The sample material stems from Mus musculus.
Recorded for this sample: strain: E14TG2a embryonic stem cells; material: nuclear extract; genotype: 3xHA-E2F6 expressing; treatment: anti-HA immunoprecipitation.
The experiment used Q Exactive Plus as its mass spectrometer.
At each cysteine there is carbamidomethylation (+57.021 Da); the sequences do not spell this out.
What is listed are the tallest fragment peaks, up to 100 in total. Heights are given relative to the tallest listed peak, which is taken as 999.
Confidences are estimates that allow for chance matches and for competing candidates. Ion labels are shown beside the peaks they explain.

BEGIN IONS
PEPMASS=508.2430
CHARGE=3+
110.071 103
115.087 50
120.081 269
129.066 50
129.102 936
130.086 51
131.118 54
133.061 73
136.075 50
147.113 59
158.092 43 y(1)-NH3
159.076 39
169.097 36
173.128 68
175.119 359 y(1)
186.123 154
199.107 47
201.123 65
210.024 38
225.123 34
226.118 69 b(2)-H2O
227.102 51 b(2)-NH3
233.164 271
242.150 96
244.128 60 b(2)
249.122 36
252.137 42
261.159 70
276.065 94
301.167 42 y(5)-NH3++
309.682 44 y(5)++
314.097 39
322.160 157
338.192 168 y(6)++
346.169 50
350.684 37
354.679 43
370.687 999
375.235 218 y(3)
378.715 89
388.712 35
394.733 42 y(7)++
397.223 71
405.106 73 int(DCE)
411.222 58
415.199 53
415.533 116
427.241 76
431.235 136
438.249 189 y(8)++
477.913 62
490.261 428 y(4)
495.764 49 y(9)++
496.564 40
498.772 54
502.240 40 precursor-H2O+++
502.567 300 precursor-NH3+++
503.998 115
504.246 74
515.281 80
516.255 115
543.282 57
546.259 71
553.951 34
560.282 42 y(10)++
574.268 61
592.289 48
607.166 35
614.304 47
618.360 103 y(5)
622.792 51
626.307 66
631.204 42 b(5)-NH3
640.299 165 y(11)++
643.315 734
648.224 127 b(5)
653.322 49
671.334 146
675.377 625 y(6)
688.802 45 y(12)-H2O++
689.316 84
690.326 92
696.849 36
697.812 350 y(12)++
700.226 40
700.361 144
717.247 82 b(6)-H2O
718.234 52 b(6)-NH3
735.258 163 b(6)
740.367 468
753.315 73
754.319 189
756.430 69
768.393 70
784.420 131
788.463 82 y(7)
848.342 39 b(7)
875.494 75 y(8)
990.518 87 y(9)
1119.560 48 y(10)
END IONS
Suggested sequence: KDCEDSLGKDSLR
Estimated confidence: 99%
Could also be: none
Modified residues: only the fixed ones
Molecular formula: C60H103N19O25S
Monoisotopic mass: 1521.7093 Da
Share of listed intensity explained: 35%
Protein's organism: Mus musculus